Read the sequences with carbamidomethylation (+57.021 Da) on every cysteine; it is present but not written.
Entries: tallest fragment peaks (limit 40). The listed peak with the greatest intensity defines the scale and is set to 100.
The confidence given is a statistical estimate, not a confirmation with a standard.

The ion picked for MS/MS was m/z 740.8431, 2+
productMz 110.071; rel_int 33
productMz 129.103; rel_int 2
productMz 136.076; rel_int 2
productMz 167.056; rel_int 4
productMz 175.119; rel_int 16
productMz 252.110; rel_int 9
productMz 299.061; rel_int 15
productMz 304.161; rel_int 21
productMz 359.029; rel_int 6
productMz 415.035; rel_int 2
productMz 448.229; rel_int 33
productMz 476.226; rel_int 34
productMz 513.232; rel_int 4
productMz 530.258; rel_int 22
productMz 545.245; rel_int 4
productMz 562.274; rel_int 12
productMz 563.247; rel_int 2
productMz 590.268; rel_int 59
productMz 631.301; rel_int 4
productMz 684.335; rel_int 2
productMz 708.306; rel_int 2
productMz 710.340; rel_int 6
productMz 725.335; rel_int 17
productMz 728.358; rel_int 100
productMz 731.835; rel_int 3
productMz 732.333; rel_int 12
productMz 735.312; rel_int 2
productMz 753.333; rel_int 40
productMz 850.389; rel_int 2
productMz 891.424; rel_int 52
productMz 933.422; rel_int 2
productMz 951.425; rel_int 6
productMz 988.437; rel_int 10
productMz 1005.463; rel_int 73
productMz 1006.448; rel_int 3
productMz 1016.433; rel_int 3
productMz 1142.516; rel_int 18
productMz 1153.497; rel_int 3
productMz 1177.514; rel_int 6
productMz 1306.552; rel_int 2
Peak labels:
imm H 110.071
imm Y 136.076
y1 175.119
HN internal 252.110
y2 304.161
a4 448.229
b4 476.226
y4-NH3 513.232
y4 530.258
a5 562.274
y9-NH3++ 563.247
b5 590.268
y5 631.301
y6-H2O 710.340
a6 725.335
y6 728.358
precursor-H2O++ 731.835
precursor-NH3++ 732.333
b6-H2O 735.312
b6 753.333
b7 850.389
y7 891.424
b8-H2O 933.422
b8 951.425
y8-NH3 988.437
y8 1005.463
y9 1142.516
b10 1177.514
b11 1306.552
Proposed sequence: [Gln->pyro-Glu]-QNLHNYPTPEER
Estimated confidence: near certain
Modifications: cyclisation to pyroglutamate on the N-terminus; Chemical formula: C64H93N19O22; Error: -1.8 ppm; Explained intensity: 93%; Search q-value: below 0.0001; Protein match: C2H2-type domain-containing protein (SMACR_01085, A0A8S8ZZ38); Residues: 470-481; Species: Sordaria macrospora

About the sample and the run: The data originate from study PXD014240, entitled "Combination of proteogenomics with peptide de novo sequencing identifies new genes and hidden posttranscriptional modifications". organism=Sordaria macrospora. Sample details: strain: R19027 (wild type); genotype: wild type; genome: PRJNA391581; material: mycelium; time: 7 days; medium: BMM liquid medium; method: trypsin digestion, pH 8. Enzymatic digestion was performed using trypsin.